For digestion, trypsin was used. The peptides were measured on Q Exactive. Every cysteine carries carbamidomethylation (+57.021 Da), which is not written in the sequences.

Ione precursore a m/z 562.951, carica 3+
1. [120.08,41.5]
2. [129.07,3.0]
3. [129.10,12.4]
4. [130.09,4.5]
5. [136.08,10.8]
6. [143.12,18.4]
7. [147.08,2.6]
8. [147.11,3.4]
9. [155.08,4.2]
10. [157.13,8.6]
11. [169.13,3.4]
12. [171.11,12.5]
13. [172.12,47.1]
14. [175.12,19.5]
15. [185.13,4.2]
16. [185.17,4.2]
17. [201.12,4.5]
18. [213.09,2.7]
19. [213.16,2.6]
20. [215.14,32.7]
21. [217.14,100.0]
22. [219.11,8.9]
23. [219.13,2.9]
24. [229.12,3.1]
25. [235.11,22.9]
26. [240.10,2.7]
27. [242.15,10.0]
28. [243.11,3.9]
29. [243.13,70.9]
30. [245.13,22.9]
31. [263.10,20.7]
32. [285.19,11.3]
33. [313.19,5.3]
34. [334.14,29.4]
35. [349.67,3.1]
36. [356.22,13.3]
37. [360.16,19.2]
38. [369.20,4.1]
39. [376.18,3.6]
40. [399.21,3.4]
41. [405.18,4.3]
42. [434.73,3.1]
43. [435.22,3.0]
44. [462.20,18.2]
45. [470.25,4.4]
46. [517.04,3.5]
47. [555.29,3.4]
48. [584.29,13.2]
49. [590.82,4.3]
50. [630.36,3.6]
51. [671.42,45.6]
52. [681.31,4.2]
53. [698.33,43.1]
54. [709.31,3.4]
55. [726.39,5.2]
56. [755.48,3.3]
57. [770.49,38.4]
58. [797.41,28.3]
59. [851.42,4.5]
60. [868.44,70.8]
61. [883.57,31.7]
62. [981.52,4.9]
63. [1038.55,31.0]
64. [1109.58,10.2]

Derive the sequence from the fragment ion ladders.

The precursor at m/z 562.951 with charge 3+ has a neutral mass of 1685.831 Da.

From the C-terminus, the y series, with water plus one proton (19.018) as its origin:
y1 175.12: +156.10 = R
y3 369.20: +194.08 = a gap that may be G + H (this step gives no order)
y4 470.25: +101.05 = T
y5 584.29: +114.04 = N
y6 698.33: +114.04 = N
y7 797.41: +99.08 = V
y8 868.44: +71.03 = A
y9 981.52: +113.08 = L/I
y10 1038.55: +57.03 = G
y11 1109.58: +71.03 = A
Step from the final y ion to the whole peptide (MH+): 577.26 = a gap of unknown composition

From the N-terminus, the b series, with one proton (1.007) as its origin:
b2 245.13: +244.12 = a gap that may be F + P, or L/I + M (this step gives no order)
b3 360.16: +115.03 = D

Joining the ladders at b 360.16 and y 1109.58: 218.11 = a gap that may be A + F (this step gives no order)

The steps fix {244.12}D{218.11}AGLAVNNT{194.08}R, where a mass stands for residues that they leave open. Leu and Ile weigh the same, so both are written L.

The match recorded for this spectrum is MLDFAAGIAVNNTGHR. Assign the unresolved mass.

Gap 244.12 -> ML (244.125)
Gap 218.11 -> FA (218.106)
Gap 194.08 -> GH (194.080)
The whole peptide comes to 1685.831 Da, against 1685.831 measured.

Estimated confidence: confident
Fragment assignments: Imm-F (120.08), int(AG) (129.07), int(GI-CO) (143.12), int(IA-CO) (157.13), int(GI) (171.11), y1 (175.12), int(IA) (185.13), int(LD-CO) (201.12), a2 (217.14), int(FA) (219.11), int(LD) (229.12), int(DF-CO) (235.11), int(AGI) (242.15), b2 (245.13), int(DF) (263.10), int(AAGI) (313.19), int(DFA) (334.14), y6^2 (349.67), b3 (360.16), y3 (369.20), int(LDF) (376.18), y7^2 (399.21), int(DFAA) (405.18), y8^2 (434.73), y4 (470.25), y11^2 (555.29), y5 (584.29), y12^2 (590.82), y6-NH3 (681.31), y6 (698.33), y7 (797.41), y8-NH3 (851.42), y8 (868.44), y9 (981.52), y10 (1038.55), y11 (1109.58)